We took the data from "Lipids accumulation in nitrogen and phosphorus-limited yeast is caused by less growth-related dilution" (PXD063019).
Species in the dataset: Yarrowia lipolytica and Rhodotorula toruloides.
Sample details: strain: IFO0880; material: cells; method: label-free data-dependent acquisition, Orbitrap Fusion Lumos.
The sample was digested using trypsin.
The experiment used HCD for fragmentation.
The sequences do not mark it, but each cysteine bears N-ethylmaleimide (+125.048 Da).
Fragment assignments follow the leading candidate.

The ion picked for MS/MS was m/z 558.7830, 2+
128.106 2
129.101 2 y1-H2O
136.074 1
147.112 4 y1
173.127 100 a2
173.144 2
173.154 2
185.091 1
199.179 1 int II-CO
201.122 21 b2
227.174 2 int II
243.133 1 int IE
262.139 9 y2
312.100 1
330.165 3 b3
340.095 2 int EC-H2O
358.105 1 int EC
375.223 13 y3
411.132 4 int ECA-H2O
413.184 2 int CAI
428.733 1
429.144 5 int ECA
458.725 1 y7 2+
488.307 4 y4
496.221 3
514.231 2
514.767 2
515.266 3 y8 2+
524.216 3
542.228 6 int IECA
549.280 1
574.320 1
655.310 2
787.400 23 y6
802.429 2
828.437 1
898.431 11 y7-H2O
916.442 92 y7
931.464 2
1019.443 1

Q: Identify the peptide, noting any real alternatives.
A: SIECAIIDK, probability 99%

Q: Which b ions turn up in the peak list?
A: b2 and b3.

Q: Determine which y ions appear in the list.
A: y1, y2, y3, y4, y6, y7 and y8.

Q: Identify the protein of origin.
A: Glutamate synthase [NADH] (Rt10032_c02g0635, A0A511K8D7, Rhodotorula toruloides), residues 1793 to 1801; the same sequence is also encoded elsewhere (other genes: 2).